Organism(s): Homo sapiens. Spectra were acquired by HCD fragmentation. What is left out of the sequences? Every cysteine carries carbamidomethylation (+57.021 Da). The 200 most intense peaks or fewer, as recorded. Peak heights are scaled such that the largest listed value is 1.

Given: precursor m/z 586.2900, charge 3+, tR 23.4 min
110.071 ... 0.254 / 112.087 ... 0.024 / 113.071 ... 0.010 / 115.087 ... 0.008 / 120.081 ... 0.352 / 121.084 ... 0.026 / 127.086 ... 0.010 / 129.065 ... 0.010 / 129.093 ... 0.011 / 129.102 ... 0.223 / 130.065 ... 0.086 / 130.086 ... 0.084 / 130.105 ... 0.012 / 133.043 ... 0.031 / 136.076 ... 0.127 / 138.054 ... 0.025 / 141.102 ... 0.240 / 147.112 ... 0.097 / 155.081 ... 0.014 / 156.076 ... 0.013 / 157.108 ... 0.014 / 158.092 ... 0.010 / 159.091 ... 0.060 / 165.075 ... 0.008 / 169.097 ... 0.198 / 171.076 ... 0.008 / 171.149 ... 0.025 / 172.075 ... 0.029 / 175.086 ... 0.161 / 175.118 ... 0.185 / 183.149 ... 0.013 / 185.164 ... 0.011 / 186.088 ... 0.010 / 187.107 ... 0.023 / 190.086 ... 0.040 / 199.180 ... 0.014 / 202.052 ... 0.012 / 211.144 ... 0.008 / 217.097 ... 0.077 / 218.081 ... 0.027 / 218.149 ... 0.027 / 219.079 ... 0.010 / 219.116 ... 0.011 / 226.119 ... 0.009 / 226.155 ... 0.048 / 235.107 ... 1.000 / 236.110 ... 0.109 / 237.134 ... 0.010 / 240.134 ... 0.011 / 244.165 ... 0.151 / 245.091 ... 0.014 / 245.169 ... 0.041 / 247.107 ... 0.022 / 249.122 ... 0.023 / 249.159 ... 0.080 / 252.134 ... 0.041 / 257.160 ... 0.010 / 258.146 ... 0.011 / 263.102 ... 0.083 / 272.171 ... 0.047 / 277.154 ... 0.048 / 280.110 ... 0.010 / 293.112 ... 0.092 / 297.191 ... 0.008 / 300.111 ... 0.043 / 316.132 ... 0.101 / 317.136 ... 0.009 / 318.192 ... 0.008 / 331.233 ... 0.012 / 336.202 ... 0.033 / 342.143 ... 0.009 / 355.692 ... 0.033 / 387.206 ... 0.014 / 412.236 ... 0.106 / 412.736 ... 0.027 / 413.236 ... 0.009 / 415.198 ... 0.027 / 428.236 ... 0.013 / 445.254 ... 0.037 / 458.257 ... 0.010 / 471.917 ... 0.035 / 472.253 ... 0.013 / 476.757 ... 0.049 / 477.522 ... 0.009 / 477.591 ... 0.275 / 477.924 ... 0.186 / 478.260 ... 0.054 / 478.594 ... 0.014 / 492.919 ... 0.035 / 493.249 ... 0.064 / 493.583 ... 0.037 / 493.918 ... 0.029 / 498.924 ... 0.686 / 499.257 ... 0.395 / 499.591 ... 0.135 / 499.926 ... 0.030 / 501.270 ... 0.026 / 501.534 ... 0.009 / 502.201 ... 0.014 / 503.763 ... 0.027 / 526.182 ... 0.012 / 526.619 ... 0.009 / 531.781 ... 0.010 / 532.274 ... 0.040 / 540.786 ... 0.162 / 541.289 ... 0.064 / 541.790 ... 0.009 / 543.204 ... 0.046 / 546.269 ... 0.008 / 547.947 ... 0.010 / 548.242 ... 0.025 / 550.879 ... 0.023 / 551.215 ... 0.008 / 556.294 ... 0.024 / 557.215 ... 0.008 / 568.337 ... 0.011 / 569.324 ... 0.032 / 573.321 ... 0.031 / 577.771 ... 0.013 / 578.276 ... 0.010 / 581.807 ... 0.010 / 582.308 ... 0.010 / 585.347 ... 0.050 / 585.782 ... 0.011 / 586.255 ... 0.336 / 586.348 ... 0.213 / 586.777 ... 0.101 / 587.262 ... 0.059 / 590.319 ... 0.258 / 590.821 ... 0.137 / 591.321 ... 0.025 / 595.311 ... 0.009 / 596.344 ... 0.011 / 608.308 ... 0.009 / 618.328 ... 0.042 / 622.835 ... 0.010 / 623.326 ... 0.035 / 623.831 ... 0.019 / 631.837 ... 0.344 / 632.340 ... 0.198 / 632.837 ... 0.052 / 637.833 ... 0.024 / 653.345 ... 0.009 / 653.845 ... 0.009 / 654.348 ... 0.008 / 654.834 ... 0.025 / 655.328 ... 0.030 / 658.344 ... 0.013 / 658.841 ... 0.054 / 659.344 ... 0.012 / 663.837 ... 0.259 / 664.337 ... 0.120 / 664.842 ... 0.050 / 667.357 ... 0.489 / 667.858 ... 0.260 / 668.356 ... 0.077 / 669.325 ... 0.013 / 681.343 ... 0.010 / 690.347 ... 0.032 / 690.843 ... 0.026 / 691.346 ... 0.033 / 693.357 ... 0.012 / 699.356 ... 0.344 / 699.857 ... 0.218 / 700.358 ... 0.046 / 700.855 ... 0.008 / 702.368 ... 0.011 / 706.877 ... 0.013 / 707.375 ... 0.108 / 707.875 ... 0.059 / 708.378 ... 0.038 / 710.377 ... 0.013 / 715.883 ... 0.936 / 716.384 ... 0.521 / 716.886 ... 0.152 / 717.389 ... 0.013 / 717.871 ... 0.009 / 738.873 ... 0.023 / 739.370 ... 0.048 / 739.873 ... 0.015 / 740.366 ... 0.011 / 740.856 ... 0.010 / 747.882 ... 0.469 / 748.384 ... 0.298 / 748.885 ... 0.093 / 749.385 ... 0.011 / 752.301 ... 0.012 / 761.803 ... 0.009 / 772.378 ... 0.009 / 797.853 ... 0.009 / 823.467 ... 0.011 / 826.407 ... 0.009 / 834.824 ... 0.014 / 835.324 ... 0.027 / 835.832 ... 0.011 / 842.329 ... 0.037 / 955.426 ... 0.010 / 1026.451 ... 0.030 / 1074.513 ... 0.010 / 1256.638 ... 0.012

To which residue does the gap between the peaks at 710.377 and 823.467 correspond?
With a residue mass of 113.084, leucine or isoleucine (L/I) matches the gap of 113.090.

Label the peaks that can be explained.
| m/z | ion |
|---|---|
| 175.118 | y1 +R |
| 573.321 | y5 |
| 710.377 | y6 +H |
| 355.692 | y6(2+) |
| 823.467 | y7 +L |
| 412.236 | y7(2+) |
| 476.757 | y8(2+) +E |
| 540.786 | y9(2+) +Q |
| 590.319 | y10(2+) +V |
| 663.837 | y11(2+) +M[+15.9949] |
| 699.356 | y12(2+) +A |
| 747.882 | y13(2+) +P |
| 498.924 | y13(3+) |
| 547.947 | y14(3+) +F |
| 263.102 | b2 +DF |
| 157.108 | y1-H2O |
| 158.092 | y1-NH3 |
| 428.236 | y4-NH3 |
| 556.294 | y5-NH3 |
| 693.357 | y6-NH3 |
| 531.781 | y9-H2O(2+) |
| 532.274 | y9-NH3(2+) |
| 581.807 | y10-NH3(2+) |
| 631.837 | y11-CH4SO(2+) |
| 654.834 | y11-H2O(2+) |
| 655.328 | y11-NH3(2+) |
| 667.357 | y12-CH4SO(2+) |
| 690.347 | y12-H2O(2+) |
| 715.883 | y13-CH4SO(2+) |
| 738.873 | y13-H2O(2+) |
| 739.370 | y13-NH3(2+) |
| 245.091 | b2-H2O |
| 342.143 | b3-H2O |
| 235.107 | a2 |
| 316.132 | int(PAM[+15.9949]) |
| 415.198 | int(PAM[+15.9949]V) |
| 110.071 | Imm-H |
| 112.087 | Imm-R-NH3 |
| 120.081 | Imm-F |
| 121.084 | Imm-F+i |
| 236.110 | a2+i |
| 317.136 | int(PAM[+15.9949])+i |
| 412.736 | y7(2+)+i |
| 413.236 | y7(2+)+2i |
| 499.257 | y13(3+)+i |
| 499.591 | y13(3+)+2i |
| 499.926 | y13(3+)+3i |
| 541.289 | y9(2+)+i |
| 541.790 | y9(2+)+2i |
| 582.308 | y10-NH3(2+)+i |
| 590.821 | y10(2+)+i |
| 591.321 | y10(2+)+2i |
| 632.340 | y11-CH4SO(2+)+i |
| 632.837 | y11-CH4SO(2+)+2i |
| 664.337 | y11(2+)+i |
| 664.842 | y11(2+)+2i |
| 667.858 | y12-CH4SO(2+)+i |
| 668.356 | y12-CH4SO(2+)+2i |
| 690.843 | y12-H2O(2+)+i |
| 691.346 | y12-H2O(2+)+2i |
| 699.857 | y12(2+)+i |
| 700.358 | y12(2+)+2i |
| 700.855 | y12(2+)+3i |
| 716.384 | y13-CH4SO(2+)+i |
| 716.886 | y13-CH4SO(2+)+2i |
| 717.389 | y13-CH4SO(2+)+3i |
| 739.873 | y13-NH3(2+)+i |
| 748.384 | y13(2+)+i |
| 748.885 | y13(2+)+2i |
| 749.385 | y13(2+)+3i |

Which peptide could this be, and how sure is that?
{"DFPAM[+15.9949]VQELHQGGRR": 0.99}